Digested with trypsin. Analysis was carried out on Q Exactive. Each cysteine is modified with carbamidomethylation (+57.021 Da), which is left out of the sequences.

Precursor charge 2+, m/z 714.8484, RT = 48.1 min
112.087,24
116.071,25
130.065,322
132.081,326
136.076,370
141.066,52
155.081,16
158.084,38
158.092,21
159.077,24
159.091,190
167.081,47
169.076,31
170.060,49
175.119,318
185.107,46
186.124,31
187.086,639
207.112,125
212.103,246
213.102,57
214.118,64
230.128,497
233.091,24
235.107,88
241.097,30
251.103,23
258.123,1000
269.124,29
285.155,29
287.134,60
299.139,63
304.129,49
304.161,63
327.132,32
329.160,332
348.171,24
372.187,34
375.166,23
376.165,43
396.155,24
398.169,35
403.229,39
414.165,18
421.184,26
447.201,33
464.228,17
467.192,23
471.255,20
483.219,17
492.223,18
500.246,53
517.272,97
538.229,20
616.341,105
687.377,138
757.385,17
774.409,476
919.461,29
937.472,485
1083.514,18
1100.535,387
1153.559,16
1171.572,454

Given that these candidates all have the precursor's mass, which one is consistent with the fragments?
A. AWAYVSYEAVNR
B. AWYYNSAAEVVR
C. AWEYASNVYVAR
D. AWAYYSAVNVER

The answer is D, AWAYYSAVNVER. For the b and y ions, the match counts are 7 for A, 4 for B, 3 for C and 13 for D.

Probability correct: 98%
Marked peaks: {"112.09": "immonium R-NH3", "136.08": "immonium Y", "141.07": "int. SA-H2O", "158.09": "y1-NH3", "159.08": "int. SA", "159.09": "immonium W", "175.12": "y1", "186.12": "int. VN-CO", "207.11": "int. AY-CO", "214.12": "int. VN", "230.13": "a2", "233.09": "int. YS-H2O", "235.11": "int. AY", "251.10": "int. YS", "258.12": "b2", "285.16": "int. AVN", "287.13": "y2-NH3", "299.14": "int. YY-CO", "304.16": "y2", "327.13": "int. YY", "329.16": "b3", "372.19": "int. SAVN", "396.16": "int. YYS-H2O", "398.17": "int. AYY", "403.23": "y3", "414.17": "int. YYS", "421.18": "int. WAY", "464.23": "a4", "492.22": "b4", "500.25": "y4-NH3", "517.27": "y4", "616.34": "y5", "687.38": "y6", "757.39": "y7-NH3", "774.41": "y7", "919.46": "y8-H2O", "937.47": "y8", "1083.51": "y9-NH3", "1100.54": "y9", "1153.56": "y10-H2O", "1171.57": "y10"}